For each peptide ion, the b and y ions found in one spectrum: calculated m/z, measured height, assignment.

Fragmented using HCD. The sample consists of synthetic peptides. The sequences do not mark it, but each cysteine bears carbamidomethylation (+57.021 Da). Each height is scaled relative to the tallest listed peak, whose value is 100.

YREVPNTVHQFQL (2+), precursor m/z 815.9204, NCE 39
132.102[6] <y1>
260.160[7] <y2>
320.172[10] <b2>
430.717[17] <b7^2+>
449.214[15] <b3>
548.283[25] <b4>
548.780[29] <b9^2+>
612.810[30] <b10^2+>
672.346[10] <y5>
759.378[19] <b6>
860.426[54] <b7>
959.495[100] <b8>
1083.558[4] <y9>
1096.553[27] <b9>

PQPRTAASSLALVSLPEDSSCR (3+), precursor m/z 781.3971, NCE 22
175.119[1] <y1>
226.119[4] <b2>
335.150[1] <y2>
405.217[1] <b8^2+>
422.182[1] <y3>
425.672[16] <y7^2+>
448.733[1] <b9^2+>
482.214[3] <y8^2+>
505.275[5] <b10^2+>
509.214[2] <y4>
525.730[1] <y9^2+>
540.793[38] <b11^2+>
575.264[2] <y10^2+>
597.336[49] <b12^2+>
624.241[2] <y5>
646.870[38] <b13^2+>
667.324[1] <y12^2+>
690.386[26] <b14^2+>
722.394[1] <b7>
746.928[11] <b15^2+>
753.283[1] <y6>
767.383[1] <y14^2+>
850.336[100] <y7>
896.458[1] <b9>
963.420[9] <y8>
1009.543[2] <b10>
1050.452[27] <y9>
1080.580[4] <b11>
1149.521[8] <y10>
1193.664[2] <b12>
1262.604[3] <y11>
1292.732[1] <b13>
1333.642[1] <y12>
1379.764[1] <b14>
1492.848[3] <b15>

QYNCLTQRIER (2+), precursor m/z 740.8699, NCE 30
175.119[100] <y1>
292.129[8] <b2>
304.162[7] <y2>
406.172[9] <b3>
417.246[10] <y3>
1306.621[69] <b10>

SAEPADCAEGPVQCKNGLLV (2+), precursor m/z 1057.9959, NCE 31
159.076[19] <b2>
231.170[8] <y2>
288.119[12] <b3>
571.236[4] <b6>
643.414[12] <y6>
731.266[8] <b7>
802.304[20] <b8>
803.444[21] <y7>
914.440[100] <y17^2+>
931.346[15] <b9>
931.503[14] <y8>
942.914[8] <b18^2+>
1127.624[20] <y10>
1184.646[47] <y11>
1313.688[14] <y12>
1384.725[7] <y13>

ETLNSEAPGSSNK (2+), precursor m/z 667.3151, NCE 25
147.113[2] <y1>
231.098[12] <b2>
261.156[4] <y2>
344.182[5] <b3>
348.188[7] <y3>
395.190[4] <y8^2+>
435.220[2] <y4>
438.707[1] <y9^2+>
458.225[6] <b4>
492.241[4] <y5>
495.728[4] <y10^2+>
545.257[6] <b5>
552.270[12] <y11^2+>
589.294[100] <y6>
602.794[3] <y12^2+>
660.331[42] <y7>
674.299[4] <b6>
745.336[7] <b7>
789.374[21] <y8>
876.406[33] <y9>
986.443[1] <b10>
990.449[30] <y10>
1103.533[8] <y11>

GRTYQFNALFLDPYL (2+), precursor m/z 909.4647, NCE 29
132.102[2] <y1>
295.165[21] <y2>
392.218[78] <y3>
469.728[3] <b8^2+>
507.245[19] <y4>
526.270[5] <b9^2+>
599.804[5] <b10^2+>
606.299[5] <b5>
753.368[2] <b6>
767.397[4] <y6>
867.411[3] <b7>
938.448[9] <b8>
1051.532[23] <b9>
1198.600[19] <b10>
1311.684[30] <b11>
1426.711[100] <b12>

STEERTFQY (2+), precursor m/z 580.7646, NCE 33
182.081[53] <y1>
189.087[37] <b2>
310.140[8] <y2>
318.130[3] <b3>
426.198[4] <b7^2+>
490.228[3] <b8^2+>
603.273[19] <b5>
704.321[23] <b6>
714.357[16] <y5>
843.400[37] <y6>
851.389[56] <b7>
972.442[100] <y7>
979.448[46] <b8>
1073.490[3] <y8>

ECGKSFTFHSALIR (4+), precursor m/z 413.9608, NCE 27
175.119[57] <y1>
288.203[16] <y2>
348.711[82] <y6^2+>
401.287[34] <y3>
422.245[39] <y7^2+>
455.254[49] <y12^3+>
472.324[26] <y4>
472.769[83] <y8^2+>
508.598[33] <y13^3+>
546.303[28] <y9^2+>
559.356[100] <y5>
589.819[71] <y10^2+>
682.378[5] <y12^2+>
696.415[42] <y6>
843.484[11] <y7>
944.531[5] <y8>

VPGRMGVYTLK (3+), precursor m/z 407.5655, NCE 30
147.113[28] <y1>
197.128[1] <b2>
260.197[12] <y2>
262.658[1] <y4^2+>
299.660[3] <b6^2+>
361.245[6] <y3>
484.273[1] <y8^2+>
512.784[31] <y9^2+>
524.308[6] <y4>
561.310[100] <y10^2+>
598.313[12] <b6>
680.398[1] <y6>
811.438[2] <y7>
1024.561[1] <y9>